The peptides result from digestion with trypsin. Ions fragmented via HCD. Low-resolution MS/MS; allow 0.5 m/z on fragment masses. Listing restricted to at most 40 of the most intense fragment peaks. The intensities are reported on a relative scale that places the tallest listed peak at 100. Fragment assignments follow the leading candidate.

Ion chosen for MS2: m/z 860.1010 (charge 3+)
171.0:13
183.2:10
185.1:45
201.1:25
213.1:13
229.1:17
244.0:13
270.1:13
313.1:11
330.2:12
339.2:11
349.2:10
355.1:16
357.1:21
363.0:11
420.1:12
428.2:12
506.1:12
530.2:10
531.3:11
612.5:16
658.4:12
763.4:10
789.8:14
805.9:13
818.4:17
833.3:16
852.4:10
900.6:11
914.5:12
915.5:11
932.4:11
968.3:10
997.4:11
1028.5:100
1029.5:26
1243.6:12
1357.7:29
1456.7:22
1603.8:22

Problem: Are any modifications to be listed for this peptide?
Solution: The answer is yes: carbamidomethylation on C16.

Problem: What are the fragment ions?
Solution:
ion	m/z
a2	185.1
b2	213.1
y5(2+)	330.2
a4	428.2
y4	530.2
y5	658.4
y6	818.4
y14(2+)	852.4
y7-NH3	914.5
y16(2+)	997.4
y8	1028.5
y8+i	1029.5
y10	1243.6
y11	1357.7
y12	1456.7
y13	1603.8

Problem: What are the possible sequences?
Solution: {"VLENEYQVFVNSKPIC(cam)QFAHR": "very high"}

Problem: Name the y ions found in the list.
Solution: y4, y5, y6, y8, y10, y11, y12, y13, y14 and y16.

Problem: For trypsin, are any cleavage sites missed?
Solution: No site was missed.